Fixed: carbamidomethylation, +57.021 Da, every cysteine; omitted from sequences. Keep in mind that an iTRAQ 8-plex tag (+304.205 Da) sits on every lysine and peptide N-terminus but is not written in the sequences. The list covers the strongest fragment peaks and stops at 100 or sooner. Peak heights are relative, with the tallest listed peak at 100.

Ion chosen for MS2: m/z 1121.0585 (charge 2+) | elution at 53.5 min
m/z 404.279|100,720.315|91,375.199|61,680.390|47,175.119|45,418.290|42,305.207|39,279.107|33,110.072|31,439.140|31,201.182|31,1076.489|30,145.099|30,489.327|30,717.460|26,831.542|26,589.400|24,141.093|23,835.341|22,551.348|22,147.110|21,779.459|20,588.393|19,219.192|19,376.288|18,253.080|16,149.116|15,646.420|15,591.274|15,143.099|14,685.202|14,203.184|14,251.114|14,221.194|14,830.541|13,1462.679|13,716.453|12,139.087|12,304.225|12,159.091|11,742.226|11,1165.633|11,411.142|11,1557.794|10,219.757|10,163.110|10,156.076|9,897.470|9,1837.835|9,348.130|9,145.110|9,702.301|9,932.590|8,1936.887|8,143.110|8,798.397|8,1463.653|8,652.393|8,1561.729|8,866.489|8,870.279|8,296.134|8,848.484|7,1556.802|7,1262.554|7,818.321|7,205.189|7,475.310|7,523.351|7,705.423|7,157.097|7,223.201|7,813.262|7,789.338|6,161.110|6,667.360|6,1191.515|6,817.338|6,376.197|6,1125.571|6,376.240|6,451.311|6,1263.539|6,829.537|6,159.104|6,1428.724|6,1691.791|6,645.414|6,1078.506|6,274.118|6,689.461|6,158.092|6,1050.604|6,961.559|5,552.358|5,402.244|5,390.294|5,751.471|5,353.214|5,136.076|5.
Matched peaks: 175.119 = y1 +R, 375.199 = y3 +AE, 591.274 = y5 +TD, 720.315 = y6 +E, 835.341 = y7 +N(+0.98), 1076.489 = y9 +LQ, 1191.515 = y10 +D, 1262.554 = y11 +A, 1462.679 = y13 +SL, 1561.729 = y14 +V, 1837.835 = y16 +FE, 404.279 = b1 +V, 551.348 = b2 +F, 680.390 = b3 +E, 779.459 = b4 +V, 866.489 = b5 +S, 1050.604 = b7 +LA, 1165.633 = b8 +D, 158.092 = y1-NH3, 702.301 = y6-H2O, 817.338 = y7-H2O, 818.321 = y7-NH3, 848.484 = b5-H2O, 961.559 = b6-H2O, 376.288 = a1, 523.351 = a2, 652.393 = a3
Assignment: VFEVSLADLQN(+0.98)ETDAER
Confidence: 99%
Competing matches: nothing close
Chemical formula: C89[13C]7H153N24[15N]O36; Theoretical neutral mass: 2240.1115 Da; Explained intensity: 39%; Protein match: Small ribosomal subunit protein eS1 (C7M84_002597, A0A3R7MJX1); Protein's organism: Penaeus vannamei; Order taken from the database: L9-Q10, T13-D14, A15-E16

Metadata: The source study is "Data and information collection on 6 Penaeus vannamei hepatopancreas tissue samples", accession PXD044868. The sample under study is from Penaeus vannamei. The sample: material: hepatopancreas; treatment: white spot syndrome virus infection; time: 12 h post infection. The sample was digested using trypsin. Acquired on Q Exactive HF.